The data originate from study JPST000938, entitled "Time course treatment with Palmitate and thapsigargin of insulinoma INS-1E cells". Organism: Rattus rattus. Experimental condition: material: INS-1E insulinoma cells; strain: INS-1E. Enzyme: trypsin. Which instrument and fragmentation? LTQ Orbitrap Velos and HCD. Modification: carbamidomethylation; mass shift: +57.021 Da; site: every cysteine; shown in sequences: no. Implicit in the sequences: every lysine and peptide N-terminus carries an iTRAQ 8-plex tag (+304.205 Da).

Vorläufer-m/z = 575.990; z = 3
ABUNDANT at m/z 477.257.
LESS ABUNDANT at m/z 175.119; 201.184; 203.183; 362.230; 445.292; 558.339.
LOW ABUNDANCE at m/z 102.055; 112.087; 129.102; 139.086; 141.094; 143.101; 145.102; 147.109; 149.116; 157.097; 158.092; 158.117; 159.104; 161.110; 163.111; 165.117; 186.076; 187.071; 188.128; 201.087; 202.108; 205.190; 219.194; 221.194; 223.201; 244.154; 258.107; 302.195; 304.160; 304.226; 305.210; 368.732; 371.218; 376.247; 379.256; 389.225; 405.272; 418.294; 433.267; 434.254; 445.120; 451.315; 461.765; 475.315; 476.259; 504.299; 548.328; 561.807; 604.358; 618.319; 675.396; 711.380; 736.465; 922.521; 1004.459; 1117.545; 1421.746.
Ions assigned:
175.119 → y1
304.160 → y2
736.465 → y3
368.732 → y3²⁺
922.521 → y5
461.765 → y5²⁺
561.807 → y7²⁺
418.294 → b1
475.315 → b2
604.358 → b3
675.396 → b4
158.092 → y1-NH3
102.055 → immonium E
112.087 → immonium R-NH3
305.210 → whole tag
Top hit: LGEAEGEKER (confidence 90%)
Modified residues: only the fixed ones
Calculated monoisotopic mass: 1724.9518 Da
From protein: 5-azacytidine induced gene 1 (Predicted), isoform CRA_a (Cep131, A6HLA8)
Position in protein: 944-953